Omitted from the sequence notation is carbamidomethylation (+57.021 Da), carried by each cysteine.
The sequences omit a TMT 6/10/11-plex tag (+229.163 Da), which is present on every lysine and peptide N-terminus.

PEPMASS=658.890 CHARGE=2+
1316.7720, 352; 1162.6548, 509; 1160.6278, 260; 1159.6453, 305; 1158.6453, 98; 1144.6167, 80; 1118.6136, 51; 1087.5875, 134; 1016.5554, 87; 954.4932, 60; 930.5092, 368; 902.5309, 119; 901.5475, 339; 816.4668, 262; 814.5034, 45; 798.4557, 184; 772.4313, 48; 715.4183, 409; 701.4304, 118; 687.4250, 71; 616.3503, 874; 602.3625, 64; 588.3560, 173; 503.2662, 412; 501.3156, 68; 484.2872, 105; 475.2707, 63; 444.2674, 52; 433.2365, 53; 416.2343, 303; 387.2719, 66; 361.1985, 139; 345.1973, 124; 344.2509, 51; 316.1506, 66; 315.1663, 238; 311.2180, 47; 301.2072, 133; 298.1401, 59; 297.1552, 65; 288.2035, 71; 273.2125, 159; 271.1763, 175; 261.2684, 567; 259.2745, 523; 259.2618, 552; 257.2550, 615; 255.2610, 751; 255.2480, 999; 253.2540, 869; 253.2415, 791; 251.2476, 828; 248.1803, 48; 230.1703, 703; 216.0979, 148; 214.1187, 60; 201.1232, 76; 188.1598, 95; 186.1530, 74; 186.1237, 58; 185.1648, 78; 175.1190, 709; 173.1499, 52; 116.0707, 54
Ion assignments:
b4: 616.3503
y1: 175.1190
tag ion: 230.1703
b3: 503.2662
b5: 715.4183
b7: 930.5092
parent: 1316.7720
y8: 901.5475
b2: 416.2343
b6: 816.4668
internal VTN: 315.1663
b6-H2O: 798.4557
y2-NH3: 271.1763
a4: 588.3560
a1: 273.2125
b1: 301.2072
y6: 701.4304
y4-NH3: 484.2872
a5: 687.4250
y2: 288.2035
y4: 501.3156
y3: 387.2719
internal DSL: 316.1506
internal VTN-H2O: 297.1552
y5: 602.3625
a3: 475.2707
internal DSL-H2O: 298.1401
Best hit: ADSLVTNVIR (confident, 99%)
Modified residues: only the fixed ones; Formula: C54[13C]4H102N15[15N]O18; Monoisotopic mass: 1315.7663 Da; Matched intensity: 41%; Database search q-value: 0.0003; Species: Mytilus galloprovincialis; Precursor neutral mass: 1315.765 Da; Order not fixed by the main ion series: none

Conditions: Taxon: Mytilus galloprovincialis. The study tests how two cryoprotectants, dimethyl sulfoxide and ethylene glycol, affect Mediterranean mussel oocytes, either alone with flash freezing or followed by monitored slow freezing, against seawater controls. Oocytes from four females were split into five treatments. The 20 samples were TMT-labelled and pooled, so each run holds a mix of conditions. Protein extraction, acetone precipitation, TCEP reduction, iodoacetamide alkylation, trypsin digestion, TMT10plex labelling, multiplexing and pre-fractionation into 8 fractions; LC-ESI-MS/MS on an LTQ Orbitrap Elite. Sample conditions: material: oocytes; multiplexed conditions: seawater control, DMSO 1.5 M, ethylene glycol 1.5 M, each cryoprotectant with flash freezing or monitored slow freezing; fraction: 4. enzyme=trypsin. Which instrument? LTQ Orbitrap Elite.